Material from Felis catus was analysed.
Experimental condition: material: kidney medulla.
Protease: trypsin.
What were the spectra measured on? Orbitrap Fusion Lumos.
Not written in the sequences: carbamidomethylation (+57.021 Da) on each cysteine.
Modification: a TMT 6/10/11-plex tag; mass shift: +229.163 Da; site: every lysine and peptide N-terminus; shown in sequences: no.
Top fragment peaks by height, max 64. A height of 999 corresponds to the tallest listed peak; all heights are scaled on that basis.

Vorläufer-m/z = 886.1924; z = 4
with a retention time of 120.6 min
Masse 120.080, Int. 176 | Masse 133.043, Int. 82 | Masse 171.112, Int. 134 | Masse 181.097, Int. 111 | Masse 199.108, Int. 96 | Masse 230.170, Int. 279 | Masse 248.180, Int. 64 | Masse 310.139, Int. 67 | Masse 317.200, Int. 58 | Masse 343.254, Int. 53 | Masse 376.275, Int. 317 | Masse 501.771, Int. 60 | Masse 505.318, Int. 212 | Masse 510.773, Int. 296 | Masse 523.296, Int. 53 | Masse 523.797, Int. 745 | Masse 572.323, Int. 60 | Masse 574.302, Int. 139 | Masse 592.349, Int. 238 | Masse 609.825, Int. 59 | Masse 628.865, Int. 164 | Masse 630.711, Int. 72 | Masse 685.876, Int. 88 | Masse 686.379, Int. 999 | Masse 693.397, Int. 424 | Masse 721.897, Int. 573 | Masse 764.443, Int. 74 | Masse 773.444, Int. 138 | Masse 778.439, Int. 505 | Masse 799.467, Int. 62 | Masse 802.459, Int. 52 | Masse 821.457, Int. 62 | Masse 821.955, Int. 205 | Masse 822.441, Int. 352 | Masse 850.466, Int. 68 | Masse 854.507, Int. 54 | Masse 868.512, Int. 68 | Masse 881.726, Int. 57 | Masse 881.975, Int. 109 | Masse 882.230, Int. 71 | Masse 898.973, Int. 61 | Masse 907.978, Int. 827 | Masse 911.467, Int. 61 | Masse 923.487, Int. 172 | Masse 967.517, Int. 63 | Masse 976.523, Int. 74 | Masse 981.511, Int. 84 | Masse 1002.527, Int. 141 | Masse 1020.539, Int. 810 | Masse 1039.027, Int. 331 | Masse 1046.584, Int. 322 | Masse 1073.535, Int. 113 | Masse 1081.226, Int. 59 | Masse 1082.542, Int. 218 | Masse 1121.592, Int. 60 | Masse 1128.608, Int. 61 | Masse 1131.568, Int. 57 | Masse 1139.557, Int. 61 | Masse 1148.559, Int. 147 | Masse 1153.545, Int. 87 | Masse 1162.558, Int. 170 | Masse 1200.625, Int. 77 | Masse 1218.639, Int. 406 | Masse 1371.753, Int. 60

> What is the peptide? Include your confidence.
SAADKDPIDALSGDFDSCPTPTETSEK
Confidence: 99%

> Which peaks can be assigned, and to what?
120.080 is F immonium, 133.043 is C(cam) immonium, 171.112 is int. PT-CO, 181.097 is int. PT-H2O, 199.108 is int. PT, 230.170 is cleaved tag, 317.200 is b1, 376.275 is y1, 501.771 is y7-H2O^2+, 505.318 is y2, 510.773 is y7^2+, 523.797 is b6^2+, 572.323 is b7^2+, 574.302 is b4, 592.349 is y3, 609.825 is y9^2+, 628.865 is b8^2+, 686.379 is b9^2+, 693.397 is y4, 721.897 is b10^2+, 778.439 is b11^2+, 821.955 is b12^2+, 822.441 is y5, 850.466 is b13^2+, 898.973 is b14-H2O^2+, 907.978 is b14^2+, 923.487 is y6, 981.511 is b15^2+, 1002.527 is y7-H2O, 1020.539 is y7, 1039.027 is b16^2+, 1046.584 is b6, 1073.535 is b17-H2O^2+, 1082.542 is b17^2+, 1121.592 is y8, 1153.545 is b18-H2O^2+, 1162.558 is b18^2+, 1200.625 is y9-H2O, 1218.639 is y9, 1371.753 is b9

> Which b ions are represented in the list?
b1, b4, b6, b7, b8, b9, b10, b11, b12, b13, b14, b15, b16, b17 and b18.

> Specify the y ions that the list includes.
y1, y2, y3, y4, y5, y6, y7, y8 and y9.

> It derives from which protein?
Calpastatin (CAST, A0ABI7WUM1), residues 729 to 755.